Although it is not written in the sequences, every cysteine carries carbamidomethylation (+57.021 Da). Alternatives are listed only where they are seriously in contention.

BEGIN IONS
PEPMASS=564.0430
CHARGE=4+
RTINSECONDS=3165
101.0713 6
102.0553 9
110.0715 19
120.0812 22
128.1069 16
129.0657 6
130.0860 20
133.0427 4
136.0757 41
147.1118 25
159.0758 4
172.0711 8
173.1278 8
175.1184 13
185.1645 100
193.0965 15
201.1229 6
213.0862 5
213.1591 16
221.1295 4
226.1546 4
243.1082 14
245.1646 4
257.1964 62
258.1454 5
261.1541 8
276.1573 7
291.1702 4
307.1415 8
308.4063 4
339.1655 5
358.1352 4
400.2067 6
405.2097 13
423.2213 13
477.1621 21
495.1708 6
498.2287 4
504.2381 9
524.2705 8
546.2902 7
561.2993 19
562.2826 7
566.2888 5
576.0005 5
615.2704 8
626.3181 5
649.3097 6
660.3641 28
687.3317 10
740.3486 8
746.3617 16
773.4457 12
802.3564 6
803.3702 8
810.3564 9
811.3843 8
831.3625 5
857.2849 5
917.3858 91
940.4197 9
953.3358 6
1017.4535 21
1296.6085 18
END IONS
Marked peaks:
y1 +K 147.11
y2 +N 261.15
y5 +GAD 504.24
b4 498.23
b6 +LE 740.35
b7 +A 811.38
b8 +E 940.42
b11 +KNN 1296.61
y1-NH3 130.09
y6-NH3 615.27
a1 102.06
imm. Q 101.07
Proposed peptide: ERPDLEAEKNNLIVQGADNK (prob. 0.90)
Molecular formula: C94H157N29O35
Calculated monoisotopic mass: 2252.1397 Da
Precursor mass error: +1.4 ppm
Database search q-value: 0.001
Protein match: Dynein axonemal heavy chain 7 (Dhc36C, A0A6H2EJG3)
Position in protein: 3109-3128
Species: Drosophila melanogaster

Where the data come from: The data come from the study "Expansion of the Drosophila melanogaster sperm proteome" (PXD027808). The biological material was derived from Drosophila melanogaster. The sample: strain: w1118; material: sperm from seminal vesicles; time: 7 days old; medium: cornmeal medium. Proteins were cut into peptides with trypsin. Instrument | Q Exactive.